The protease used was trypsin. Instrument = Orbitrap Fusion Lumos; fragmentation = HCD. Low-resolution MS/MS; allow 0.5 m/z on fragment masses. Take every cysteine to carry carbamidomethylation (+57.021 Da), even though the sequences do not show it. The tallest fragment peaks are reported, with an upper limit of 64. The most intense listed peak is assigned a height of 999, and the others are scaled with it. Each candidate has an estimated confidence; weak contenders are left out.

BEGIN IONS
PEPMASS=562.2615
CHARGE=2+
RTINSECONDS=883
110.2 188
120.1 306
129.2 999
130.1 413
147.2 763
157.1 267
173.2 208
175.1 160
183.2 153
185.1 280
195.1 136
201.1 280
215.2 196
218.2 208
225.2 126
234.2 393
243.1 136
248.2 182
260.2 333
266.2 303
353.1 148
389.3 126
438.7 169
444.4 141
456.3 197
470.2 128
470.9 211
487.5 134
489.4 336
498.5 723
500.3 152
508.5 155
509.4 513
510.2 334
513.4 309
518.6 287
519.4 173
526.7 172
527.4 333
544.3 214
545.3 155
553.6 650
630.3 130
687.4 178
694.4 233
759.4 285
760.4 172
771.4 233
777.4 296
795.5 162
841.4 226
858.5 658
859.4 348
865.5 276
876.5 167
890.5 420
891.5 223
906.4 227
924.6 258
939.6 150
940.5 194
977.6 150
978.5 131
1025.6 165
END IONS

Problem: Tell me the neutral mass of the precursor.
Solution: 1122.508 Da, found by subtracting 1.00728 from the m/z and multiplying the difference by 2.

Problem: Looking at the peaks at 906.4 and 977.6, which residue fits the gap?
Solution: The two peaks differ by 71.2; this matches alanine (A), residue mass 71.0.

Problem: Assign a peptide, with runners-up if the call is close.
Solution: AGHSYENFAK (firm, 99%)

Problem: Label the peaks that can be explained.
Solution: {"110.2": "immonium H", "120.1": "immonium F", "129.2": "b2", "147.2": "y1", "201.1": "y2-NH3", "218.2": "y2", "248.2": "b3-H2O", "266.2": "b3", "353.1": "b4", "489.4": "b9²⁺ or y8-H2O²⁺", "498.5": "y8²⁺", "553.6": "p-H2O²⁺", "759.4": "b7", "760.4": "b7+i", "771.4": "y6", "841.4": "y7-NH3", "858.5": "y7", "859.4": "y7+i", "906.4": "b8", "977.6": "b9"}

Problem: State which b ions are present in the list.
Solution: b2, b3, b4, b7, b8 and b9.

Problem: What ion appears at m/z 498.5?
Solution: The signal at m/z 498.5 corresponds to y8²⁺, namely the last 8 residues (HSYENFAK), charge 2+.

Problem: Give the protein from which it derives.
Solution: Uncharacterized protein (A0A913XVE2), residues 86 to 95.

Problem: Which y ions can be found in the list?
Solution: y1, y2, y6, y7 and y8.